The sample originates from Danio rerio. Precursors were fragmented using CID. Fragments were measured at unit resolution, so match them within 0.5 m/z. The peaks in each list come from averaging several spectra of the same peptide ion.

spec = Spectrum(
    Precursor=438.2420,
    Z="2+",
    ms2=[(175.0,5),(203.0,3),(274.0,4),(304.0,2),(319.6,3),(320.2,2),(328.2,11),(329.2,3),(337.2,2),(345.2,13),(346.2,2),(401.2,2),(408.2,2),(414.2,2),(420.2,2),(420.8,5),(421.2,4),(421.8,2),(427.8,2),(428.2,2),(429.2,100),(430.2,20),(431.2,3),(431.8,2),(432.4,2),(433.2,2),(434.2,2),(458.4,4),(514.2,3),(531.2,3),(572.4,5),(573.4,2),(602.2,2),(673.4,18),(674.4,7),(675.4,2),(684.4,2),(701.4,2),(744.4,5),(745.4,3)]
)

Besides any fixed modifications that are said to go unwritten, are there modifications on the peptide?
Negative.

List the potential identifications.
1. MATNLAVR (confidence 0.99)

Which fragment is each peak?
| m/z | ion |
|---|---|
| 203.0 | b2 |
| 274.0 | y2 |
| 328.2 | y3-17 or y6-18^2 |
| 337.2 | y6^2 |
| 345.2 | y3 |
| 401.2 | b4-17 |
| 429.2 | precursor-18^2 |
| 458.4 | y4 |
| 514.2 | b5-17 |
| 531.2 | b5 |
| 572.4 | y5 |
| 573.4 | y5+i |
| 602.2 | b6 |
| 673.4 | y6 |
| 674.4 | y6+i |
| 701.4 | b7 |
| 744.4 | y7 |
| 745.4 | y7+i |

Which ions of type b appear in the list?
b2, b5, b6 and b7.

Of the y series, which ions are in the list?
y2, y3, y4, y5, y6 and y7.

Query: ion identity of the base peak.
m/z 429.2: precursor-18^2, the whole peptide after loss of water.